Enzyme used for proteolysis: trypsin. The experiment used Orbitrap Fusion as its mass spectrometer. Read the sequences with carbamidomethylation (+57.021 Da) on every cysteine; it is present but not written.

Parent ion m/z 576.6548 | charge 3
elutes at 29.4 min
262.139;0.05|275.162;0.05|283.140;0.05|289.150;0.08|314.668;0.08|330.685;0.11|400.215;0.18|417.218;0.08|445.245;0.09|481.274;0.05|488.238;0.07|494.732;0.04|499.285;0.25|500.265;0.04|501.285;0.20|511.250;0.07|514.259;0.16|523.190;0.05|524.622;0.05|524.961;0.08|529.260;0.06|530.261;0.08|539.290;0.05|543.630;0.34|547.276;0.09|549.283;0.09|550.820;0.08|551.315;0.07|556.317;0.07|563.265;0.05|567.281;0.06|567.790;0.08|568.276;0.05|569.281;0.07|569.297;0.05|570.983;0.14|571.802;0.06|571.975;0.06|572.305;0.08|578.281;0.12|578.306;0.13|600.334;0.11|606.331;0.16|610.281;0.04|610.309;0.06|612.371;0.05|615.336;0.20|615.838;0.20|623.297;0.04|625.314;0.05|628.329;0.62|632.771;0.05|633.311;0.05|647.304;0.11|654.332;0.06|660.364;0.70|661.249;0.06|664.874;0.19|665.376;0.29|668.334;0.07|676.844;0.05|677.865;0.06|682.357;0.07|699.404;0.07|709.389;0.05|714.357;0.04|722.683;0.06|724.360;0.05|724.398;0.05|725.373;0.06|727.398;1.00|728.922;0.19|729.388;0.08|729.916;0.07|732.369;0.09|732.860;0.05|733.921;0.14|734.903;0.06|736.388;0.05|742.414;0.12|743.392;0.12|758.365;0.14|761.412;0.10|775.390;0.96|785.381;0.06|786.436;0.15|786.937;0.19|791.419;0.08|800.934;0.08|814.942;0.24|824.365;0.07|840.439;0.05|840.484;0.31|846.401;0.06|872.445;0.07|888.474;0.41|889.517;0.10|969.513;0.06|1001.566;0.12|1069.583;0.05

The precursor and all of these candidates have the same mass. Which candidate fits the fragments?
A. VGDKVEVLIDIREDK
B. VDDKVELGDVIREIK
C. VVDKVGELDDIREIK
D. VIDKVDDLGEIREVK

Answer: A

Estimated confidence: 99%
Peak annotations: 262.139 [y2], 314.668 [b6 2+], 330.685 [y5 2+], 400.215 [b4], 481.274 [b5-H2O], 499.285 [b5], 501.285 [y8 2+], 514.259 [int. DIRE], 524.622 [y13 3+], 524.961 [y13 3+ isotope], 530.261 [y4-NH3], 543.630 [y14 3+], 547.276 [y4], 550.820 [y9 2+], 570.983 [p-NH3 3+], 600.334 [a6], 606.331 [y10-H2O 2+], 610.309 [b6-H2O], 615.336 [y10 2+], 615.838 [y10 2+ isotope], 628.329 [b6], 660.364 [y5], 664.874 [y11 2+], 665.376 [y11 2+ isotope], 699.404 [a7], 709.389 [b7-H2O], 727.398 [b7], 728.922 [y12 2+], 733.921 [b13 2+], 758.365 [y6-NH3], 775.390 [y6], 786.436 [y13 2+], 786.937 [y13 2+ isotope], 791.419 [b14 2+], 814.942 [y14 2+], 840.484 [b8], 888.474 [y7], 1001.566 [y8]